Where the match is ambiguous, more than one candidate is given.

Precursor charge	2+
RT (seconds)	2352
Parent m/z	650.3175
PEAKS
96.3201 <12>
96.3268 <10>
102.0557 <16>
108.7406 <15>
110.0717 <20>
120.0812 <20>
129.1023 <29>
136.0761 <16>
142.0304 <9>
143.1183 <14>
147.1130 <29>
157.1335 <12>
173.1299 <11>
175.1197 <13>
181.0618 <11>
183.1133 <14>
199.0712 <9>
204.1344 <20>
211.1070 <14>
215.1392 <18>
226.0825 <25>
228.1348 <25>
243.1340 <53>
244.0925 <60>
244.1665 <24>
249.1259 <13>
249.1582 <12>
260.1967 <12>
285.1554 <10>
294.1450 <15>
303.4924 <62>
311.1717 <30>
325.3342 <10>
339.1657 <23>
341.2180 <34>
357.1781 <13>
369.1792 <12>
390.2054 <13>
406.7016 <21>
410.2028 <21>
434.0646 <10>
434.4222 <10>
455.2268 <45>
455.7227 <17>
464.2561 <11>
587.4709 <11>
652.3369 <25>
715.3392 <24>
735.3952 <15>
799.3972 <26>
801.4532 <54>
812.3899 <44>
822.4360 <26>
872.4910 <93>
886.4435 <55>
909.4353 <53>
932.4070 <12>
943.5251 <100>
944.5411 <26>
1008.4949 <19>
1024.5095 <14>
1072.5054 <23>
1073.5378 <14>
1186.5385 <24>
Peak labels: 147.1130 is y1 +K, 204.1344 is y2 +G, 464.2561 is y4 +M(+15.99)L, 652.3369 is y6 +ST, 799.3972 is y7 +F, 886.4435 is y8 +S, 1072.5054 is y10 +GE, 1186.5385 is y11 +N, 228.1348 is b2 +IN, 285.1554 is b3 +G, 129.1023 is y1-H2O, 822.4360 is y8-CH4SO, 1008.4949 is y10-CH4SO, 211.1070 is b2-NH3, 102.0557 is imm E, 120.0812 is imm F
Hits: {"INGESFSTM(+15.99)LGK": "99%"}
PTMs: oxidation on M9
Calculated monoisotopic mass: 1298.6177 Da
Precursor error: +2.1 ppm
Matched intensity: 24%
Bond coverage: 9 of 11
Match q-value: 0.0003
Protein: MTOR-associated protein MEAK7 (Dmel\CG5149, Q9VM22)
Taxon: Drosophila melanogaster
Neutral mass: 1298.620 Da
Another precursor seems to contribute: ENIAAGQNELLK, 2+, precursor 650.35. Ions: 244.0925 is b2, 260.1967 is y2, 357.1781 is b3, 801.4532 is y7, 872.4910 is y8, 943.5251 is y9

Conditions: Derived from Drosophila melanogaster. Sample conditions: material: cultured cells; medium: Schneider's Drosophila medium; time: 48 h. The digesting enzyme was trypsin. The spectra come from Q Exactive HF, and fragmentation was by HCD.